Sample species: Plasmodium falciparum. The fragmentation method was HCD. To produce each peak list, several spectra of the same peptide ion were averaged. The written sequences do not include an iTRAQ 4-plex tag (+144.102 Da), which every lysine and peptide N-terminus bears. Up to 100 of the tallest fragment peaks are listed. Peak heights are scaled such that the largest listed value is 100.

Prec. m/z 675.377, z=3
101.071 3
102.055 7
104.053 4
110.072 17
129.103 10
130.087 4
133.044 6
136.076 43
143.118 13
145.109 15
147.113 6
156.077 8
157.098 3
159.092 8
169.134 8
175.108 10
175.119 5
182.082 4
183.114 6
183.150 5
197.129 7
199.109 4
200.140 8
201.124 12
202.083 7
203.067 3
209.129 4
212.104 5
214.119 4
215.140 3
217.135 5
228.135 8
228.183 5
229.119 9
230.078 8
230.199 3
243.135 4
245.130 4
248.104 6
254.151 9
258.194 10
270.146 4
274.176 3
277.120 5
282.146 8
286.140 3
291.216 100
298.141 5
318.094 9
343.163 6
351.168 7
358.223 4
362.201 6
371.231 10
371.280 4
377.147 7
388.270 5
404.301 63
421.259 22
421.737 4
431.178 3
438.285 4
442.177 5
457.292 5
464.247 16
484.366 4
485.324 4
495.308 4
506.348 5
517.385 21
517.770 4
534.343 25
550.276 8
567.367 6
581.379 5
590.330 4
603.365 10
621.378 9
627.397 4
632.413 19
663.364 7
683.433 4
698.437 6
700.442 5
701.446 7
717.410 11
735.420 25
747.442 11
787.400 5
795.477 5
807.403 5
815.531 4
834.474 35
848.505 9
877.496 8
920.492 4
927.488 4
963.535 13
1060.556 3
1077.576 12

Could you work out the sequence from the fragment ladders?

With a charge of 3+, the precursor at m/z 675.377 amounts to 2023.109 Da as a neutral molecule.

y series, C-terminal end first, starting from the mass of water plus a proton (19.018):
y1 291.216: +272.198 = K(+144.10)
y2 404.301: +113.085 = L/I
y3 517.385: +113.084 = L/I
y4 632.413: +115.028 = D
y5 747.442: +115.029 = D
y6 834.474: +87.032 = S
Whole peptide (MH+) minus the last y ion: 1189.64 = an open gap

The b series is read from the N-terminus and starts from a proton (1.007):
b1 258.194: +257.187 = L/I with the terminal +144.10
b2 421.259: +163.065 = Y
b3 534.343: +113.084 = L/I
b4 621.378: +87.035 = S
b5 735.420: +114.042 = N
b6 848.505: +113.085 = L/I
b7 963.535: +115.030 = D
b8 1077.576: +114.041 = N

From b 1077.576, y 834.474 and the neutral mass: 113.07 = L/I

The sequence assigned to this spectrum is LYISNLDNISDDILK, and its computed mass is 2023.108 Da. The mass differences alone cannot distinguish L from I.

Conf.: near certain, 99%
Fragment assignments: y(1) = 291.216 | y(2) = 404.301 | y(3) = 517.385 | y(4) = 632.413 | y(5) = 747.442 | y(6) = 834.474 | b(1) = 258.194 | b(2) = 421.259 | b(3) = 534.343 | b(4) = 621.378 | b(5) = 735.420 | b(6) = 848.505 | b(7) = 963.535 | b(8) = 1077.576 | b(4)-H2O = 603.365 | b(5)-H2O = 717.410 | b(8)-NH3 = 1060.556 | a(1) = 230.199 | a(3) = 506.348 | int(IS-H2O) = 183.114 | int(NL-CO) = 200.140 | int(IS) = 201.124 | int(SN) = 202.083 | int(SD) = 203.067 | int(NL) = 228.135 | int(LD) = 229.119 | int(DN) = 230.078 | int(SDD) = 318.094 | int(NLD) = 343.163 | int(ISDD) = 431.178 | Imm-Y = 136.076 | intact tag = 145.109